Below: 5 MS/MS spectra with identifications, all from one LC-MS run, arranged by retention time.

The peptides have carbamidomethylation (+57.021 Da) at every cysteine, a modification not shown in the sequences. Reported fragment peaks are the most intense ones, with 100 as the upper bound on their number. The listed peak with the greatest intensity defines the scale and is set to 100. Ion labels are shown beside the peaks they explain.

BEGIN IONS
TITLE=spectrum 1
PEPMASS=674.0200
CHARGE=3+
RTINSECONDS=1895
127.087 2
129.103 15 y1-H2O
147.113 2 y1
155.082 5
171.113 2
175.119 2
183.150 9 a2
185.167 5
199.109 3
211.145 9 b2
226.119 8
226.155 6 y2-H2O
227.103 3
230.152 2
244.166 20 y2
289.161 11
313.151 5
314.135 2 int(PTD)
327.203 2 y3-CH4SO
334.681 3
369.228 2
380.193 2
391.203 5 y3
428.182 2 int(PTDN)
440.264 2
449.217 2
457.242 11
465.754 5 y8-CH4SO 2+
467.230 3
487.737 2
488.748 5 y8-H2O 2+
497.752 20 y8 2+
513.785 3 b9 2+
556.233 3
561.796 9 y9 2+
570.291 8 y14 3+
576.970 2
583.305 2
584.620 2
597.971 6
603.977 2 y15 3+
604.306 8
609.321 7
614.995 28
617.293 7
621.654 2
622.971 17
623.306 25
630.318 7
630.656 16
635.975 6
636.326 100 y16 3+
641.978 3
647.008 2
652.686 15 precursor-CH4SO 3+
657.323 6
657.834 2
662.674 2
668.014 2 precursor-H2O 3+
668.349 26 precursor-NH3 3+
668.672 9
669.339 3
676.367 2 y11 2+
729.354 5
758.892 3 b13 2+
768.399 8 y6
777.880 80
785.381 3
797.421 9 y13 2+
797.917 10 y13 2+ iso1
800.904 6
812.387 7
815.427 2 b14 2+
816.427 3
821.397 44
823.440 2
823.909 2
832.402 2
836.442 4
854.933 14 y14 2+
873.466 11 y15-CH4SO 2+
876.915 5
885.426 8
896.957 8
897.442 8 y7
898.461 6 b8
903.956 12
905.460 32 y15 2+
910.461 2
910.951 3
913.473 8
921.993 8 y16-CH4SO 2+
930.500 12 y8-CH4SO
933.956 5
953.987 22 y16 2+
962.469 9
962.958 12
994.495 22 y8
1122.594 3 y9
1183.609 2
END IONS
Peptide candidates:
- LPTDNQTKKPETYLM(+15.99)PK, 0.99
Matched intensity: 48%

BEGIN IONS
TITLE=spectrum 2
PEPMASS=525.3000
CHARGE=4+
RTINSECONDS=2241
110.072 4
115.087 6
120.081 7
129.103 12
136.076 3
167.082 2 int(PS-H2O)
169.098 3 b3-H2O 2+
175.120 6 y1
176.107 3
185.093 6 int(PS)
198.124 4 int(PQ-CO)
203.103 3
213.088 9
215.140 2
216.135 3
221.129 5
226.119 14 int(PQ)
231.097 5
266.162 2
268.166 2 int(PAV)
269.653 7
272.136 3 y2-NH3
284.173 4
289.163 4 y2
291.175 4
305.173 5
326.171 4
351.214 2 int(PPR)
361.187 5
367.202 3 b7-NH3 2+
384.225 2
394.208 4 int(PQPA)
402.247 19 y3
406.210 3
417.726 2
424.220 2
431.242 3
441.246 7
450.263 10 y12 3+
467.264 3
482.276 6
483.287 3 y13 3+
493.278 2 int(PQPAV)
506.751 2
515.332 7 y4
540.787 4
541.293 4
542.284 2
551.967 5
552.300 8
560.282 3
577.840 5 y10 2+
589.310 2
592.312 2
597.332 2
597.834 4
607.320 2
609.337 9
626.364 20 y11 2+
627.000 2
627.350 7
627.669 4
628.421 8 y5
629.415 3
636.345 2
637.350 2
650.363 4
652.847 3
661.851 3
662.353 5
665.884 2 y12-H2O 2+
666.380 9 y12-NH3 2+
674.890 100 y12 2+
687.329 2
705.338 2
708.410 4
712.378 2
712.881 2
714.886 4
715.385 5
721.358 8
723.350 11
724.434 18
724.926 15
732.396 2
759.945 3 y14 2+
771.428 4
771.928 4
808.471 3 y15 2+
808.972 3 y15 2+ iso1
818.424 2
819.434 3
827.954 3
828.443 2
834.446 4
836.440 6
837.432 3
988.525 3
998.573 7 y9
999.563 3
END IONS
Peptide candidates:
- (+42.01)-SKPQPAVPPRPSADLILNR, 0.99
Matched intensity: 44%

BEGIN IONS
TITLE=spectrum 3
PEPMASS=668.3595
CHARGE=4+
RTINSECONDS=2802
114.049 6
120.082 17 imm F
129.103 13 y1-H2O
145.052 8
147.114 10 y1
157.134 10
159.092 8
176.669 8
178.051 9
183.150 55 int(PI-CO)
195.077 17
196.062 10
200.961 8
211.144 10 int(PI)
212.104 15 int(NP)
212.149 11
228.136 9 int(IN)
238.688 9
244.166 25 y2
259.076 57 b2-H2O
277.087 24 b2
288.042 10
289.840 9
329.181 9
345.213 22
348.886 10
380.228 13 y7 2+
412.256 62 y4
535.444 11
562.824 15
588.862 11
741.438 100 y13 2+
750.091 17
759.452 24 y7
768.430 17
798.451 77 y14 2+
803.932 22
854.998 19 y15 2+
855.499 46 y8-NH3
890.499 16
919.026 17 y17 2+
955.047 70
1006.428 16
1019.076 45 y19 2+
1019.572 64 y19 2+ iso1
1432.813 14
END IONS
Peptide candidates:
- EM(+15.99)FPIEAGAINPENRIIPHLPAPK, 0.90
Matched intensity: 65%

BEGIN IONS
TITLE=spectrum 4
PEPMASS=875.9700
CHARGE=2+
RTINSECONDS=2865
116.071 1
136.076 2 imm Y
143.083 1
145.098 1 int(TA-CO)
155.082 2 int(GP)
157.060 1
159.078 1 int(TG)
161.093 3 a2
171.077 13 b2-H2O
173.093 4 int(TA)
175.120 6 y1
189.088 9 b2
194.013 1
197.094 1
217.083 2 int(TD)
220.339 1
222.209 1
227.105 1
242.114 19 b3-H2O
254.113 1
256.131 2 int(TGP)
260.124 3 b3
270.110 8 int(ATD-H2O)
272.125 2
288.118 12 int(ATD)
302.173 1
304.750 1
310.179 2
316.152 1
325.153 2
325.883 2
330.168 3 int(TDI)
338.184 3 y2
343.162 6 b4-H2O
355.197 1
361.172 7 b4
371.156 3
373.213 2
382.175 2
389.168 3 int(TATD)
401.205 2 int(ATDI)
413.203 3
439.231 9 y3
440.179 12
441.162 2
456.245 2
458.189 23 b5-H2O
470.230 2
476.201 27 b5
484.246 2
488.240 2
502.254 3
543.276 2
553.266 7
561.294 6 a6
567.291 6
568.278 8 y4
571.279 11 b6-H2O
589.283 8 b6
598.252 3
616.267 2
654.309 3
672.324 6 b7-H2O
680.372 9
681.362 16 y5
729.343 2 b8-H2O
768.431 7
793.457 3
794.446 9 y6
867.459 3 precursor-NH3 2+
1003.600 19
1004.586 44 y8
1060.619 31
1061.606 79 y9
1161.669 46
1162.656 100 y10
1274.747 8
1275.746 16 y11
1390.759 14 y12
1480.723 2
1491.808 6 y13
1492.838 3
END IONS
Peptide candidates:
- STATDITGPIILQ(+0.98)TYR, 0.99
Matched intensity: 70%

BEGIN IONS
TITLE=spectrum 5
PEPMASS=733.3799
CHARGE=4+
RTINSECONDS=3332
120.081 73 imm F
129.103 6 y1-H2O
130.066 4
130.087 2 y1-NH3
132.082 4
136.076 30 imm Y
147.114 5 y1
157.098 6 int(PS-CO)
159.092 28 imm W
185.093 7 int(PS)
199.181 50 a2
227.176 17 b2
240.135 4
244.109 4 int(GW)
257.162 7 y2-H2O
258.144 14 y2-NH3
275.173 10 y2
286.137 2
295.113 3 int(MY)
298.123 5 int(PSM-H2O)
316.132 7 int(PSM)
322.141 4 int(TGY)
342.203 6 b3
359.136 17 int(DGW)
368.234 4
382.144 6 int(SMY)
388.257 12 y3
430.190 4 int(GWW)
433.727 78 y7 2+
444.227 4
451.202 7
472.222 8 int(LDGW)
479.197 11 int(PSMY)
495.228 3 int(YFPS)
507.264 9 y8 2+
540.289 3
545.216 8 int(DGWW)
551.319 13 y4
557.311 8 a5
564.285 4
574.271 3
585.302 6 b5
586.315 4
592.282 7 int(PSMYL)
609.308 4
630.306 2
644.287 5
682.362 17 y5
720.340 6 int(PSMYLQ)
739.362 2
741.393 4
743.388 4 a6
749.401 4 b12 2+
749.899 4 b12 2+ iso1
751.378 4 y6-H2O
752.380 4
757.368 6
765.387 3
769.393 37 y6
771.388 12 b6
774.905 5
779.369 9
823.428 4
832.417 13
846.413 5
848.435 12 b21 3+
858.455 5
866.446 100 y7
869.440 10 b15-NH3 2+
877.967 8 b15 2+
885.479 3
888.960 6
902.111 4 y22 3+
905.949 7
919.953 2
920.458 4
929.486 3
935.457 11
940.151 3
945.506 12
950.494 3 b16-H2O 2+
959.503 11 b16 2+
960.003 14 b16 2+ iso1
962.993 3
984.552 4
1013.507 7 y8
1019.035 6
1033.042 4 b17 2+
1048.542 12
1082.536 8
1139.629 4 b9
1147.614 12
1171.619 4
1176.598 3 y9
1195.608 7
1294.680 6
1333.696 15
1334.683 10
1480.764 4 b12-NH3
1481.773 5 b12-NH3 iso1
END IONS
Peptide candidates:
- LLDGWWVIRKDDVTGYFPSMYLQK, 0.99
Matched intensity: 75%

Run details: Species of origin: Homo sapiens. Proteins were subjected to digestion with trypsin. Peptides were fragmented with HCD.